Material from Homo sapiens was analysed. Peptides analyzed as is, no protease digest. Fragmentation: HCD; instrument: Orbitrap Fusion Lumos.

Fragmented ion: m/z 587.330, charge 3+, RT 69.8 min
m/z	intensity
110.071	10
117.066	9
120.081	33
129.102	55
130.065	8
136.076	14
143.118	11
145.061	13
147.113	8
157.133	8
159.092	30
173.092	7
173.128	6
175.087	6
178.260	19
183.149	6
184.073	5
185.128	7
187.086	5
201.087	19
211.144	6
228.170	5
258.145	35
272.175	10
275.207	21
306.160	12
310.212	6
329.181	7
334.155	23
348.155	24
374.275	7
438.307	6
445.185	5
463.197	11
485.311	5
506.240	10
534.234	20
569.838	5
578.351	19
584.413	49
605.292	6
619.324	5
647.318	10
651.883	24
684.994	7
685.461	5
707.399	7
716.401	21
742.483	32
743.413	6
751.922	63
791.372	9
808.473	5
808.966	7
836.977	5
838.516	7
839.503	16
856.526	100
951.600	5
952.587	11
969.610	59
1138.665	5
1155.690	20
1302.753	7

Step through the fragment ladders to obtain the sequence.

Precursor: m/z 587.330; charge: 3+; neutral mass: 1758.968 Da.

y series, C-terminal end first, starting from the mass of water plus a proton (19.018):
y1 147.113: +128.095 = K
y2 275.207: +128.094 = K
y3 374.275: +99.068 = V
y5 584.413: +210.138 = tentatively L/I + P, order unknown
y6 685.461: +101.048 = T
y7 742.483: +57.022 = G
y8 856.526: +114.043 = N
y9 969.610: +113.084 = L/I
y10 1155.690: +186.080 = W
y11 1302.753: +147.063 = F
Going from the last y ion to the whole peptide (MH+): 457.22 = a gap of unknown composition

b ions: N-terminus first, starting mass one proton (1.007):
b2 145.061: +144.054 = tentatively G + S, order unknown
b3 258.145: +113.084 = L/I
b4 329.181: +71.036 = A
b6 605.292: +276.111 = tentatively E + F, order unknown
b7 791.372: +186.080 = W

Given the precursor mass, the b ion at 329.181 and the y ion at 1302.753 break bonds that are 129.05 apart: E

Sequence with mass gaps: <gap 144.054>LAEFWLNGT<gap 210.138>VKK. I and L are not distinguished.

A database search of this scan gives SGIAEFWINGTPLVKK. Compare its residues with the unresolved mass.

SG weighs 144.053, for the gap of 144.054.
PL weighs 210.137, for the gap of 210.138.
Whole peptide: calculated 1758.967 Da, measured 1758.968.

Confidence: secure
Ion assignments: 147.113 = y1 | 275.207 = y2 | 374.275 = y3 | 584.413 = y5 | 685.461 = y6 | 742.483 = y7 | 856.526 = y8 | 969.610 = y9 | 485.311 = y9 2+ | 1155.690 = y10 | 578.351 = y10 2+ | 1302.753 = y11 | 651.883 = y11 2+ | 716.401 = y12 2+ | 751.922 = y13 2+ | 836.977 = y15 2+ | 145.061 = b2 | 258.145 = b3 | 329.181 = b4 | 605.292 = b6 | 791.372 = b7 | 129.102 = y1-H2O | 838.516 = y8-H2O | 839.503 = y8-NH3 | 951.600 = y9-H2O | 952.587 = y9-NH3 | 1138.665 = y10-NH3 | 569.838 = y10-NH3 2+ | 707.399 = y12-H2O 2+ | 743.413 = y13-NH3 2+ | 117.066 = a2 | 157.133 = internal IA-CO | 173.092 = internal AE-CO | 183.149 = internal PL-CO | 185.128 = internal IA | 201.087 = internal AE | 211.144 = internal PL | 228.170 = internal VK | 306.160 = internal FW-CO | 310.212 = internal PLV | 334.155 = internal FW | 348.155 = internal AEF | 438.307 = internal PLVK | 445.185 = internal EFW-H2O | 463.197 = internal EFW | 534.234 = internal AEFW | 120.081 = imm. F | 159.092 = imm. W